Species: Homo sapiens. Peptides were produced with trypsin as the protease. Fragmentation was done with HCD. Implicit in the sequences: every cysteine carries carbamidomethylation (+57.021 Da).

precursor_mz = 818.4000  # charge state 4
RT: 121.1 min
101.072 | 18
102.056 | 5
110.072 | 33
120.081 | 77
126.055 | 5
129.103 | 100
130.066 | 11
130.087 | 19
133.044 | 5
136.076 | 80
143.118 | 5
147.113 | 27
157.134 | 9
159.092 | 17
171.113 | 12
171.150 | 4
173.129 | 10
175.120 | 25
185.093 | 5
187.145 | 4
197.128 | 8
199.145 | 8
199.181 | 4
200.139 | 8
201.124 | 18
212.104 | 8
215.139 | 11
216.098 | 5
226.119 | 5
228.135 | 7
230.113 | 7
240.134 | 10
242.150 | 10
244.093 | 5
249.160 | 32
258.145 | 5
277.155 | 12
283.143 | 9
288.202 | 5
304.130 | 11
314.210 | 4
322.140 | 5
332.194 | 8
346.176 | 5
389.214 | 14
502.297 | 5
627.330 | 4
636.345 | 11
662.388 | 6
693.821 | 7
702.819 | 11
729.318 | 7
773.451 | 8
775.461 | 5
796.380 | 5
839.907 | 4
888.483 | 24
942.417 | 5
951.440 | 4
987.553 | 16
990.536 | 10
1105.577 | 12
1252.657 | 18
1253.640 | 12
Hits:
  KGDVVHCWYTGTLQ[Deamidated]DGTVFDTNIQTSAKK	very weak, 35%
  KGDVVHCWYTGTLQDGTVFDTN[Deamidated]IQTSAKK	very weak, 30%
  KGDVVHCWYTGTLQDGTVFDTNIQTSAKK isolated at M+1	very weak, 25%
Protein match: Peptidyl-prolyl cis-trans isomerase FKBP3 (FKBP3, Q00688)
Residues: 127-155
Taxon: Homo sapiens
Ions assigned, assuming the first: 101.072 is Imm-Q; 110.072 is Imm-H; 120.081 is Imm-F; 129.103 is y(1)-18; 130.087 is y(1)-17; 133.044 is Imm-C(cam); 136.076 is Imm-Y; 147.113 is y(1); 159.092 is Imm-W; 240.134 is int(GTV-18); 258.145 is int(GTV); 283.143 is b(3)-18; 304.130 is int(YTG-18); 322.140 is int(YTG); 636.345 is b(6); 662.388 is y(6); 693.821 is b(12)-18^2+; 702.819 is b(12)^2+; 775.461 is y(7); 796.380 is b(7); 951.440 is b(17)-18^2+; 1105.577 is y(10); 1252.657 is y(11)